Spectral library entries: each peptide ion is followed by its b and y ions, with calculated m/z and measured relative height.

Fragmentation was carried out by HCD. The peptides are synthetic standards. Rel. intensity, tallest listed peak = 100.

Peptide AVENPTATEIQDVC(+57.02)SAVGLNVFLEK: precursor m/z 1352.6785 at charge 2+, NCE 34
147.1128 46 y(1)
171.1128 83 b(2)
276.1554 30 y(2)
300.1554 36 b(3)
389.2395 40 y(3)
536.3079 81 y(4)
612.2988 37 b(6)
635.3763 32 y(5)
749.4192 60 y(6)
919.5247 100 y(8)
1176.6624 27 y(11)
1336.6930 80 y(12)
1435.7614 29 y(13)
1550.7883 35 y(14)

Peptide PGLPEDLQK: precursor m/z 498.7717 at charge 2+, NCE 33
147.1128 10 y(1)
155.0815 96 b(2)
268.1656 21 b(3)
275.1714 8 y(2)
365.1925 10 y(6) 2+
365.2183 2 b(4)
388.2554 12 y(3)
421.7346 1 y(7) 2+
494.2609 2 b(5)
503.2824 12 y(4)
609.2878 9 b(6)
632.3250 6 y(5)
729.3777 100 y(6)
842.4618 8 y(7)
850.4305 1 b(8)
899.4833 24 y(8)

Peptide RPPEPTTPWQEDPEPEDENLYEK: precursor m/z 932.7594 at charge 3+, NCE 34
147.1128 47 y(1)
276.1554 22 y(2)
439.2187 13 y(3)
480.2565 29 b(4)
552.3028 17 y(4)
568.7590 29 y(9) 2+
666.3457 13 y(5)
678.3569 18 b(6)
779.4046 87 b(7)
910.4153 25 y(7)
1039.4579 29 y(8)
1062.5367 42 b(9)
1136.5106 100 y(9)
1190.5953 15 b(10)
1319.6378 16 b(11)
1362.6060 52 y(11)
1434.6648 53 b(12)

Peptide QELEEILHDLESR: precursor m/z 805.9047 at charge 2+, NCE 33
175.1190 64 y(1)
258.1085 53 b(2)
262.1510 50 y(2)
371.1925 21 b(3)
500.2351 11 b(4)
504.2776 58 y(4)
619.3046 64 y(5)
677.3541 15 y(11) 2+
756.3635 100 y(6)
869.4476 89 y(7)
982.5316 54 y(8)
1111.5742 49 y(9)
1240.6168 32 y(10)
1353.7009 26 y(11)

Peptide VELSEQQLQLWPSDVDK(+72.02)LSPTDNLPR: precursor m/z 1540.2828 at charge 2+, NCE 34
175.1190 8 y(1)
229.1183 12 b(2)
272.1717 24 y(2)
342.2024 9 b(3)
385.2558 8 y(3)
429.2344 3 b(4)
499.2987 52 y(4)
558.2770 5 b(5)
614.3256 4 y(5)
686.3356 8 b(6)
812.4261 42 y(7)
814.3941 19 b(7)
899.4581 49 y(8)
927.4782 21 b(8)
956.4760 4 y(16) 2+
1012.5422 13 y(9)
1055.5367 14 b(9)
1168.6208 15 b(10)
1212.6583 34 y(10)
1327.6852 10 y(11)
1426.7537 19 y(12)
1725.8654 100 y(15)
1911.9447 18 y(16)